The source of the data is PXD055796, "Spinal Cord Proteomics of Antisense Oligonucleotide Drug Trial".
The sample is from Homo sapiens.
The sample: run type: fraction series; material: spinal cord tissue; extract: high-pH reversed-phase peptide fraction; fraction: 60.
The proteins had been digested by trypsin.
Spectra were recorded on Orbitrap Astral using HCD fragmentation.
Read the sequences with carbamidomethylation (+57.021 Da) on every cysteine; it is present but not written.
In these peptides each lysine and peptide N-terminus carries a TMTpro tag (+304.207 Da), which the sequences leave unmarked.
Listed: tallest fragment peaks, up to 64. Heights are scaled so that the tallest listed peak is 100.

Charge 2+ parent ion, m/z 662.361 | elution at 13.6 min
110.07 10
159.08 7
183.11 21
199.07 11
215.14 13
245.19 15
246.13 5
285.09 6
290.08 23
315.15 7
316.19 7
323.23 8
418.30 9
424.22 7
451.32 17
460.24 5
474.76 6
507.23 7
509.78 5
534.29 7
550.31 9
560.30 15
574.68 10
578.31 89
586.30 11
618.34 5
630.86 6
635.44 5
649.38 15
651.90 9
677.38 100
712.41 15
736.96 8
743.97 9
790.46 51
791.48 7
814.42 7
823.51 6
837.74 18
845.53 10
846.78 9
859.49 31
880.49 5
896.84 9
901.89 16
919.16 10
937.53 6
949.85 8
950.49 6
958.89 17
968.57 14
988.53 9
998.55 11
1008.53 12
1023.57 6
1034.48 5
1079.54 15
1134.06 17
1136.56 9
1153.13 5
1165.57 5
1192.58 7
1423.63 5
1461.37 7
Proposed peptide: DGTVLCELI (prob. 0.95)
Modifications: only the fixed ones | Molecular formula: C51[13C]7H99N11[15N]2O19S | Calculated monoisotopic mass: 1322.7076 Da | Intensity explained: 37% | Cleavages seen: 5 of 8 | Species: Homo sapiens | Precursor neutral mass: 1322.707 Da
Interpreted peaks: 245.19 [y2], 550.31 [a3], 560.30 [b3-H2O], 578.31 [b3], 649.38 [a4], 677.38 [b4], 790.46 [b5], 950.49 [b6], 1079.54 [b7]